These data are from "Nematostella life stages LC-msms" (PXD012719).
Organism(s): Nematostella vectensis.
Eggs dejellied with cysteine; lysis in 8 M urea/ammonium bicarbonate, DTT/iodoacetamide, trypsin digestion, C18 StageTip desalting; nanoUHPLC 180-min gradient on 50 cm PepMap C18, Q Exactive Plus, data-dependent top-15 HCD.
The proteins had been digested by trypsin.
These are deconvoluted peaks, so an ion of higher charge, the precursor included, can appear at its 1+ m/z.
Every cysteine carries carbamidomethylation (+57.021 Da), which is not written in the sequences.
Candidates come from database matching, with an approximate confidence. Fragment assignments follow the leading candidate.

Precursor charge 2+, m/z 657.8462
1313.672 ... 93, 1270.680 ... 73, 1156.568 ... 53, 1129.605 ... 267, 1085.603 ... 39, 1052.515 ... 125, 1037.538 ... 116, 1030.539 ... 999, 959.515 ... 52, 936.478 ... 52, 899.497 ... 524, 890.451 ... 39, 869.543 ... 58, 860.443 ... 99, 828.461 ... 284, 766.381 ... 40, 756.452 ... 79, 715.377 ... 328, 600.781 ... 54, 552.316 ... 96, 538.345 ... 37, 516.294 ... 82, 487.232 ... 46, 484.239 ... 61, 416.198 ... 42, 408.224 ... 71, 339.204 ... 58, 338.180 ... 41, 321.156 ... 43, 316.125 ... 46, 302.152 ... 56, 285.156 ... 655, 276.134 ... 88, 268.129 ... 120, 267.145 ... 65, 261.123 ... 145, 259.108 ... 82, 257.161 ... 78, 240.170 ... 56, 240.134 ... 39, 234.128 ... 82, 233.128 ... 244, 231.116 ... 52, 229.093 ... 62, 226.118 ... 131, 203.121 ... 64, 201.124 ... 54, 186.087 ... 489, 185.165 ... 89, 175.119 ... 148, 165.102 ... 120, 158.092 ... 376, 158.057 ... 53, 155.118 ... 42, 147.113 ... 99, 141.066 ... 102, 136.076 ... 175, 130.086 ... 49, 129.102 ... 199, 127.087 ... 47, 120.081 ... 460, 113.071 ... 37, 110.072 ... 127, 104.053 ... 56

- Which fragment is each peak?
  y1 +R = 175.119; y2 +Y = 338.180; y4 +TI = 552.316; y5 +Y = 715.377; y6 +I = 828.461; y7 +A = 899.497; y8 +M = 1030.539; y9 +V = 1129.605; b2 +NA = 186.087; b3 +V = 285.156; b4 +M = 416.198; b5 +A = 487.232; y2-17 = 321.156; b3-18 = 267.145; b3-17 = 268.129; a2 = 158.092; a3 = 257.161; int. VM-28 = 203.121; int. VM = 231.116; int. AVM = 302.152; imm(M) = 104.053; imm(Y) = 136.076

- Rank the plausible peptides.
  NAVMAIYTIYR
Estimated probability: 99%